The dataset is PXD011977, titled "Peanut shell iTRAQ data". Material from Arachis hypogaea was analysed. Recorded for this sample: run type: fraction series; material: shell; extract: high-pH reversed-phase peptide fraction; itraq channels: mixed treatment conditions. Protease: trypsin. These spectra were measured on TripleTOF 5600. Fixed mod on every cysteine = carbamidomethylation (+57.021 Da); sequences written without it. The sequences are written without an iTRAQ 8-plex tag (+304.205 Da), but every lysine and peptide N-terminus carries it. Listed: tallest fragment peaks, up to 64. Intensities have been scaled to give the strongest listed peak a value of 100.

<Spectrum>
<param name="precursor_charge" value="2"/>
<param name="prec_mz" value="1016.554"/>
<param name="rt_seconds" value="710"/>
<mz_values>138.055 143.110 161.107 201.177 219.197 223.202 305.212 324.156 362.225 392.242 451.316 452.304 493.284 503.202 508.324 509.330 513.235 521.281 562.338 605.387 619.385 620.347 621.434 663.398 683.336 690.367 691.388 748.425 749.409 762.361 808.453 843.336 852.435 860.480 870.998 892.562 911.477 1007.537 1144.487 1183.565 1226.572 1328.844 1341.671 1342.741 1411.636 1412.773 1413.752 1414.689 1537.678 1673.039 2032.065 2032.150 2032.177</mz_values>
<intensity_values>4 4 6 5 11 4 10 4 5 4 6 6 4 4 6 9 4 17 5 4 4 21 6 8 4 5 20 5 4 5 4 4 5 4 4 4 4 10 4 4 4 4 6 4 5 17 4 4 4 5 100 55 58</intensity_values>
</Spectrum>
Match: SEVAGYQGEGELGK
Assignment confidence: near certain
Other candidates: n/a
Intensity explained: 43% | Cleavages seen: 8 of 13
Labelled peaks:
* 305.212 = intact tag
* 392.242 = b1
* 451.316 = y1
* 493.284 = a2
* 521.281 = b2
* 620.347 = b3
* 621.434 = y3
* 663.398 = a4
* 691.388 = b4
* 748.425 = b5
* 911.477 = b6
* 1007.537 = prec-H2O^2
* 1341.671 = y10
* 1411.636 = b11
* 2032.065 = prec